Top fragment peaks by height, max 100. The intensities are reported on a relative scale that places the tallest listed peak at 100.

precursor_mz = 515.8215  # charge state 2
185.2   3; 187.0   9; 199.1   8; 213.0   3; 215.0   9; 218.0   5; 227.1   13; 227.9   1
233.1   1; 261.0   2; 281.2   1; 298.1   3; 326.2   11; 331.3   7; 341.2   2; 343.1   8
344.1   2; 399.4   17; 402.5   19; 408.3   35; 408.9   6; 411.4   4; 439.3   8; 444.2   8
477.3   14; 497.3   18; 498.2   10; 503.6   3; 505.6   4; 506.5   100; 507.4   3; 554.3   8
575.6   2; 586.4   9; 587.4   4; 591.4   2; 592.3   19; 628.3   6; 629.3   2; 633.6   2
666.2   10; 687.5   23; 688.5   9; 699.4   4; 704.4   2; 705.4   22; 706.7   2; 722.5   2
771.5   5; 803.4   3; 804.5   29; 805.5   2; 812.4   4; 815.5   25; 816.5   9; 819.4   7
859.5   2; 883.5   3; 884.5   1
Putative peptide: LLVLDPAQR[+6.0201], firm, 99%
Theoretical neutral mass: 1029.6278 Da; Mass error: +0.6 ppm; Matched intensity: 50%; Cleavages seen: 5 of 8; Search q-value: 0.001; Source protein: Cyclin-dependent kinase 9 (CDK9, P50750); Residues: 295-303; Observed mass: 1029.628 Da
Labelled peaks: 506.5 -> precursor-H2O 2+ | 804.5 -> y7 | 687.5 -> y6-H2O | 705.4 -> y6 | 592.3 -> y5 | 477.3 -> y4 | 227.1 -> b2 | 326.2 -> b3 | 688.5 -> y6-H2O 13C | 199.1 -> a2 | 554.3 -> b5 | 439.3 -> b4 | 411.4 -> a4 | 704.4 -> b7-H2O | 805.5 -> y7 13C | 722.5 -> b7

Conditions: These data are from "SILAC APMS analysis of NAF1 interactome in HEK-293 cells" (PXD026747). Organism(s): Homo sapiens. Experimental condition: strain: Flp-In T-REx 293; material: cells; time: 3 h induction. Digestion protease: trypsin. Instrument used: LTQ Orbitrap Elite. Fragments were measured at unit resolution, so match them within 0.5 m/z.